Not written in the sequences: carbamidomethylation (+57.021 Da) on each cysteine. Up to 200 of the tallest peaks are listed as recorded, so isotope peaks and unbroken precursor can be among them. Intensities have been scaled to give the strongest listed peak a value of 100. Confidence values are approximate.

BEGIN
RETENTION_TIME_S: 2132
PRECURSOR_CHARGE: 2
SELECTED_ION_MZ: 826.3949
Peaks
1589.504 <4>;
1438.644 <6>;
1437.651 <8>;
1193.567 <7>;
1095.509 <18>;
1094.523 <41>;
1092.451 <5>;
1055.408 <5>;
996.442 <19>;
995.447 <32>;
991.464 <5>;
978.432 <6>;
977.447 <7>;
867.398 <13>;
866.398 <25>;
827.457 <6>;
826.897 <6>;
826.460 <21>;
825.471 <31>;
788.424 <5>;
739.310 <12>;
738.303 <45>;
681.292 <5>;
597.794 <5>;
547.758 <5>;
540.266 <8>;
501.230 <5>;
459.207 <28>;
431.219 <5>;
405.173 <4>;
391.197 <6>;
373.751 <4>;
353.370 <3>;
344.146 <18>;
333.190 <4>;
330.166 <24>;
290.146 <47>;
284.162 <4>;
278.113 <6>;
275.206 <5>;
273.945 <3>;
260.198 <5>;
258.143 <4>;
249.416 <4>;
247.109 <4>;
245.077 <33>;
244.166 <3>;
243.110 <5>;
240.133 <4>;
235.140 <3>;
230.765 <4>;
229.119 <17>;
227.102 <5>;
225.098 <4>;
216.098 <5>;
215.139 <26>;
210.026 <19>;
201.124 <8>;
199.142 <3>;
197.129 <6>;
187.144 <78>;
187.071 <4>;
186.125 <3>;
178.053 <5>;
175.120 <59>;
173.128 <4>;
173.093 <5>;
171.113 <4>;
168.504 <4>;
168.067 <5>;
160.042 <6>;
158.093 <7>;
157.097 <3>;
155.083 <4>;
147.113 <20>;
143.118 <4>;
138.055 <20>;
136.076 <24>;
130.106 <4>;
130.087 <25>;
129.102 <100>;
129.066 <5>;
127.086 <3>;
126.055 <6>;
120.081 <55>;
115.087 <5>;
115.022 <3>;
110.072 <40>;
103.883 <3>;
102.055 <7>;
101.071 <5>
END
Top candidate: TIDEVVEKGFEDDR
Probability: 0.99
Mods: none; Theoretical neutral mass: 1650.7737 Da; Protein match: Presequence protease, mitochondrial (PITRM1, Q5JRX3); Protein positions: 411-424; Organism: Homo sapiens; Measured neutral mass: 1650.775 Da; Order not fixed by the main ion series: T1-I2, F10-E11
Interpreted peaks: 102.055: imm E | 120.081: imm F | 158.093: y1-NH3 | 175.120: y1 | 186.125: internal-KG | 187.144: a2 | 197.129: b2-H2O | 201.124: internal-ID-CO | 215.139: b2 | 229.119: internal-ID | 240.133: internal-EK-H2O | 245.077: internal-DE | 258.143: internal-EK | 290.146: y2 | 330.166: b3 | 333.190: internal-KGF | 344.146: internal-DEV | 405.173: y3 | 459.207: b4 | 540.266: b5-H2O | 547.758: y9++ | 681.292: y5 | 738.303: y6 | 739.310: y6 isotope | 866.398: y7 | 867.398: y7 isotope | 977.447: y8-H2O | 978.432: y8-NH3 | 995.447: y8 | 996.442: y8 isotope | 1094.523: y9 | 1193.567: y10 | 1437.651: y12 | 1438.644: y12 isotope

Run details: Biological source: Homo sapiens. Sample conditions: material: ejaculated spermatozoa. The peptides result from digestion with trypsin. Dissociation method: HCD.